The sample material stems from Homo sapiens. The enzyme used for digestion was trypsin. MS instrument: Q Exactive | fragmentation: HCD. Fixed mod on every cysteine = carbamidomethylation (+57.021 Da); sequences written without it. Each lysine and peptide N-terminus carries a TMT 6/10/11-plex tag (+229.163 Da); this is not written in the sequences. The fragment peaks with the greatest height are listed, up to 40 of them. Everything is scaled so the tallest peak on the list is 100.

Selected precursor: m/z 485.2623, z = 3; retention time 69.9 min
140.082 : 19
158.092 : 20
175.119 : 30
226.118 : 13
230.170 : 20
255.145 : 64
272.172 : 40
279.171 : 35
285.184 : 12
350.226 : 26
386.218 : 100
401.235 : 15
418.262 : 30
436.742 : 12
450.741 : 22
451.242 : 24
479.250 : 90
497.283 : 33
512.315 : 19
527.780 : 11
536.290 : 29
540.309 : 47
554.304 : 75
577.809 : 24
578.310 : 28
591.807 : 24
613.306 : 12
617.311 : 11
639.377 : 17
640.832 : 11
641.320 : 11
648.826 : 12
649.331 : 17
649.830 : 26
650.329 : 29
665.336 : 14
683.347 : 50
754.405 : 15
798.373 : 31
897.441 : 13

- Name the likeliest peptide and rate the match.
  GGGRVDEGPQPR
Match confidence: 0.99
Other possibilities: none

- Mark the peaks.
  158.092 y1-NH3, 175.119 y1, 226.118 PQ internal, 230.170 cleaved tag, 255.145 y2-NH3, 272.172 y2, 279.171 b4++, 386.218 b6++, 401.235 b3, 450.741 b7++, 451.242 b7++ isotope, 479.250 b8++, 497.283 y4, 527.780 b9++, 540.309 b4-NH3, 554.304 y5, 591.807 b10++, 639.377 b5-NH3, 665.336 y6-H2O, 683.347 y6, 754.405 b6-NH3, 798.373 y7, 897.441 y8

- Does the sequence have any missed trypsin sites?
  The sequence shows 1: after R4.

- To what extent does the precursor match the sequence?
  The calculated m/z equals 485.2618; accordingly, the error equals +1.0 ppm.